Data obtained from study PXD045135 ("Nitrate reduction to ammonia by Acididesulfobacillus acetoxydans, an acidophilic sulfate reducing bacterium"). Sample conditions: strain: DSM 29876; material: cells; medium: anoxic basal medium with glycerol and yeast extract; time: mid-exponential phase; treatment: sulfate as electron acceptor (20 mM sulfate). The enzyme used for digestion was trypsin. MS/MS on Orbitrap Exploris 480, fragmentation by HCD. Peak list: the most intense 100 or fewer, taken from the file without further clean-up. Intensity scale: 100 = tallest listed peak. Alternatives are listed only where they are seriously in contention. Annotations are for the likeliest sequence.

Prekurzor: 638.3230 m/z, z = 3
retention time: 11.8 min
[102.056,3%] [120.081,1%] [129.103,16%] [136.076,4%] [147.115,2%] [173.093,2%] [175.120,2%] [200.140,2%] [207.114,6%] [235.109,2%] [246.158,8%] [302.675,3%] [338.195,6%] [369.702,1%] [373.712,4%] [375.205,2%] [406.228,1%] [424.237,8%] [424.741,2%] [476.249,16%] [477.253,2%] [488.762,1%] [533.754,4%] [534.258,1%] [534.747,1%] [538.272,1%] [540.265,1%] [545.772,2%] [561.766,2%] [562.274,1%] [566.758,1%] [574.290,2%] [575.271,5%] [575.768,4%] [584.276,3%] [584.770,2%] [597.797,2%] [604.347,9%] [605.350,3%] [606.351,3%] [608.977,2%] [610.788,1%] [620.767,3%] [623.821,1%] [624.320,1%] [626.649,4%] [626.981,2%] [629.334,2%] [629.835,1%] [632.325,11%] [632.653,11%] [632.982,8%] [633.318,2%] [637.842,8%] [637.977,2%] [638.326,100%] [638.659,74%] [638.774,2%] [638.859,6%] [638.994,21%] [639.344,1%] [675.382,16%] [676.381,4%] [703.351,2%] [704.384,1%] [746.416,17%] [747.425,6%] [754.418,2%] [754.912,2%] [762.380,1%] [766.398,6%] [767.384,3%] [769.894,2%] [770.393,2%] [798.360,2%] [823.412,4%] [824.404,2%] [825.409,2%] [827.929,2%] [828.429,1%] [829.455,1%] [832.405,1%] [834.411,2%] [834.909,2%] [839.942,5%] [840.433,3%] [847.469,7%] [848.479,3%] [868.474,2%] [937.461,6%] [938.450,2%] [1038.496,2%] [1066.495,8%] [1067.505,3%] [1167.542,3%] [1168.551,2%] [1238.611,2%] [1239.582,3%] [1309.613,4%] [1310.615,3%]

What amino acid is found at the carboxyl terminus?
Residue: arginine (R).

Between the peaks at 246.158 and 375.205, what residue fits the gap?
The gap equals 129.047 and corresponds to glutamate (E), which has a residue mass of 129.043.

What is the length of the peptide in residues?
The peptide has 17 residues.

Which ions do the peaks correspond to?
parent^3 at 638.326, parent^3 iso1 at 638.659, parent^3 iso2 at 638.994, y7 at 746.416, y4 at 476.249, y6 at 675.382, parent-H2O^3 at 632.325, y5 at 604.347, y8^2 at 424.237, b9 at 1066.495, y2 at 246.158, y8 at 847.469, a2 at 207.114, b6 at 766.398, y7 iso1 at 747.425, y6^2 at 338.195, b8 at 937.461, y15^2 at 839.942, b10-H2O^2 at 575.271, y6 iso1 at 676.381, b7 at 823.412, y7^2 at 373.712, b10-H2O^2 iso1 at 575.768, b9^2 at 533.754, imm(Y) at 136.076, b12 at 1309.613, imm(E) at 102.056, b9 iso1 at 1067.505, y5^2 at 302.675, b10^2 at 584.276, y8 iso1 at 848.479, y5 iso1 at 605.350, b10 at 1167.542, b12 iso1 at 1310.615, b2 at 235.109, b11 at 1238.611, b15^2 at 834.411, b15^2 iso1 at 834.909, y8^2 iso1 at 424.741, y4 iso1 at 477.253, y3 at 375.205, b14^2 iso1 at 770.393, y1 at 175.120, internal TA at 173.093, internal AK at 200.140, y11^2 at 574.290, y10^2 at 545.772, b14^2 at 769.894, b10 iso1 at 1168.551, b11-H2O^2 at 610.788, y12^2 at 623.821, imm(F) at 120.081, b9^2 iso1 at 534.258, y12^2 iso1 at 624.320, y8-H2O at 829.455, y9^2 at 488.762, b4 at 538.272

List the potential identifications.
AYFREVGNETAAKTEAR (confidence 0.99)

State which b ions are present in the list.
b2, b4, b6, b7, b8, b9, b10, b11, b12, b14 and b15.

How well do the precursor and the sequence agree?
m/z (calc) = 638.3219; error = +1.7 ppm.